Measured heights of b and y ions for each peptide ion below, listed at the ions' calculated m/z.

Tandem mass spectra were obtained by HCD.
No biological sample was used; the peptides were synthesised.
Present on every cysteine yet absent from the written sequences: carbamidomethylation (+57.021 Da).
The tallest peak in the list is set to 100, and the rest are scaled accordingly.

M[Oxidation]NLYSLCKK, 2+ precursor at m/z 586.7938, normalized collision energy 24
147.113 10 y1
262.086 50 b2
375.170 70 b3
435.238 10 y3
538.233 10 b4
548.323 10 y4
635.354 50 y5
798.418 100 y6
911.502 40 y7

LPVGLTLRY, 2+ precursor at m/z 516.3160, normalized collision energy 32
182.081 2 y1
211.144 20 b2
310.213 4 b3
338.182 1 y2
367.234 6 b4
425.779 1 b8^2+
451.266 5 y3
459.774 62 y8^2+
552.314 16 y4
665.398 7 y5
722.420 100 y6
821.488 61 y7
918.541 23 y8

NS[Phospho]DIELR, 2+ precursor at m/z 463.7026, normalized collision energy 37
175.119 55 y1
265.668 4 y4^2+
288.203 100 y2
417.246 98 y3
530.330 71 y4
645.357 22 y5

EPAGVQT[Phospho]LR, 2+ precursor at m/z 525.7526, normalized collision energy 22
175.119 22 y1
227.103 2 b2
288.203 16 y2
377.186 8 y6^2+
412.705 43 y7^2+
461.231 9 y8^2+
469.217 33 y3
597.276 100 y4
696.344 13 y5
753.365 30 y6
824.403 25 y7

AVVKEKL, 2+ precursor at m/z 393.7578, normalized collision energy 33
132.102 23 y1
171.113 59 b2
259.171 2 y4^2+
260.197 53 y2
270.181 6 b3
308.705 24 y5^2+
328.211 2 b6^2+
358.239 15 y6^2+
389.239 42 y3
398.276 2 b4
517.334 75 y4
527.319 18 b5
616.403 100 y5
715.471 8 y6

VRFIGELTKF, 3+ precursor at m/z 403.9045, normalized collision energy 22
166.086 12 y1
198.118 1 y3^2+
202.126 2 b3^2+
254.660 30 y4^2+
256.177 14 b2
258.668 2 b4^2+
287.179 10 b5^2+
294.181 34 y2
319.181 3 y5^2+
347.692 6 y6^2+
351.700 20 b6^2+
395.229 83 y3
403.245 65 b3
408.242 2 b7^2+
508.313 100 y4
516.329 71 b4
522.814 2 b9^2+
555.819 12 y9^2+
573.351 78 b5
637.356 28 y5
694.377 59 y6
702.393 93 b6
815.477 4 b7
916.525 4 b8

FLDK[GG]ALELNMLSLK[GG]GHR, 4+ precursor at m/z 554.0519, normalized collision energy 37
175.119 31 y1
242.145 2 y5^3+
261.160 24 b2
306.172 5 y4^2+
312.178 9 y2
362.714 5 y5^2+
369.199 47 y3
376.187 4 b3
406.230 16 y6^2+
462.772 17 y7^2+
471.254 8 y11^3+
528.293 14 y8^2+
585.314 15 y9^2+
611.337 36 y4
618.325 5 b4
641.856 14 y10^2+
689.362 17 b5
706.377 9 y11^2+
724.421 23 y5
762.919 4 y12^2+
798.438 6 y13^2+
802.446 5 b6
811.453 100 y6
924.537 39 y7
931.488 9 b7
1055.578 13 y8
1169.621 9 y9
1282.705 4 y10

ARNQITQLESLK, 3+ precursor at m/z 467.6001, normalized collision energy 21
147.113 3 y1
235.627 14 b4^2+
292.169 16 b5^2+
295.181 4 y5^2+
342.188 4 b3
342.693 47 b6^2+
347.229 9 y3
359.211 10 y6^2+
406.722 8 b7^2+
409.735 19 y7^2+
463.264 3 b8^2+
470.247 86 b4
476.271 22 y4
571.302 7 b10^2+
583.331 36 b5
589.356 49 y5
684.379 11 b6
717.414 66 y6
812.437 9 b7
818.462 100 y7
931.546 3 y8